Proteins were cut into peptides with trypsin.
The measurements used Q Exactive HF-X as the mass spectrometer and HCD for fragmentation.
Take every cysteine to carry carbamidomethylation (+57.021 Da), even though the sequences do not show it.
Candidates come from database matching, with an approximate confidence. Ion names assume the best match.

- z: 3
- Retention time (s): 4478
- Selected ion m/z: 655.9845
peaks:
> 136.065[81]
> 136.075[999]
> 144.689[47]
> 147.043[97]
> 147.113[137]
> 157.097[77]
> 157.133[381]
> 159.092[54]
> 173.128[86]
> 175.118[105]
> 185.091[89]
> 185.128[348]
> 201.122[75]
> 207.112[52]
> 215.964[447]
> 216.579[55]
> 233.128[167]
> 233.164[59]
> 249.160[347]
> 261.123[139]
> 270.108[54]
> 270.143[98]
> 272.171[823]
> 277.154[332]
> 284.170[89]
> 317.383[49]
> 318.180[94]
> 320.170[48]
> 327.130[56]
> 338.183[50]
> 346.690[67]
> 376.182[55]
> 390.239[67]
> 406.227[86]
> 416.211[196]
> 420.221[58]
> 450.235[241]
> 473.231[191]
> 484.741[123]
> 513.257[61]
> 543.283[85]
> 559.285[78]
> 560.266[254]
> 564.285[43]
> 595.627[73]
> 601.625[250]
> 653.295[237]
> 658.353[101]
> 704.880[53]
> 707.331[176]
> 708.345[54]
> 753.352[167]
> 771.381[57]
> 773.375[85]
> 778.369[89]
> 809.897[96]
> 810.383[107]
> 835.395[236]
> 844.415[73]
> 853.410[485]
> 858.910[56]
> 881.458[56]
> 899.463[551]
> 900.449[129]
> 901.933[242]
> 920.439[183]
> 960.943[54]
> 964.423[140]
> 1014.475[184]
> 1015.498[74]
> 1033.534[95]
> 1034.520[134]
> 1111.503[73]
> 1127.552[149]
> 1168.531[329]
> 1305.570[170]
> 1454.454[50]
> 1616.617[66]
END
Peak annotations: 147.113 = y1 +K, 416.211 = y4 +PGD, 473.231 = y5 +G, 560.266 = y6 +S, 707.331 = y7 +F, 778.369 = y8 +A, 835.395 = y9 +G, 964.423 = y10 +E, 1111.503 = y11 +F, 1168.531 = y12 +G, 1305.570 = y13 +H, 653.295 = y13^2, 753.352 = y15^2 +SI, 809.897 = y16^2 +L, 853.410 = y17^2 +S, 901.933 = y18^2 +P, 601.625 = y18^3, 261.123 = b2 +YP, 844.415 = y17-H2O^2, 233.128 = a2, 270.108 = int(PGD), 320.170 = int(SIH-H2O), 327.130 = int(GPGD), 338.183 = int(SIH), 136.075 = Imm-Y
Rank 1: YPSLSIHGFEGAFSGPGDK, high
Modified residues: none
Chemical formula: C90H128N22O28
Matched intensity: 41%
Bonds covered: 15 of 18
Neutral mass: 1964.932 Da
Order not fixed by the main ion series: S5-I6, P16-D18